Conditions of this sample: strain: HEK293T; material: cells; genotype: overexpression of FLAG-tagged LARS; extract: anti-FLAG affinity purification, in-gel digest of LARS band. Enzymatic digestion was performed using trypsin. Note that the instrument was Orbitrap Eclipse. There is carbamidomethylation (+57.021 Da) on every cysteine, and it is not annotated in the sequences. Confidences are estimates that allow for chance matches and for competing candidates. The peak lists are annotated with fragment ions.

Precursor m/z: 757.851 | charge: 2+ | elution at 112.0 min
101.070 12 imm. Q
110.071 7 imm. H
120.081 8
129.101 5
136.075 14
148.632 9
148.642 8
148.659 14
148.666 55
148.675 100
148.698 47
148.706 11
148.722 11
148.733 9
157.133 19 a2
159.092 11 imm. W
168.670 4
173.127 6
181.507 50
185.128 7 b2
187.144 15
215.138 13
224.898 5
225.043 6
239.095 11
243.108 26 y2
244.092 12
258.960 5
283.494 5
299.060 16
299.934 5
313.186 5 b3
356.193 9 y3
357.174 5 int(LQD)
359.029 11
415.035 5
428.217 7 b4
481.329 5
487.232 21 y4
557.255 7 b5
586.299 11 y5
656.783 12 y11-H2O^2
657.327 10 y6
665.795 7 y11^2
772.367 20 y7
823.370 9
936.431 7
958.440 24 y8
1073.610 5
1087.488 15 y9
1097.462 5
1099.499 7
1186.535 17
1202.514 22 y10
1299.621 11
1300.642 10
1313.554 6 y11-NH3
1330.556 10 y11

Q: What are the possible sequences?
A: ALQDEWDAVMLHS (0.99)

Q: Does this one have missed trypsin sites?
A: No missed sites.

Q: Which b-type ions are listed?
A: b2, b3, b4 and b5.

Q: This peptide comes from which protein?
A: Pre-mRNA-processing factor 19 (PRPF19, Q9UMS4), residues 77 to 89.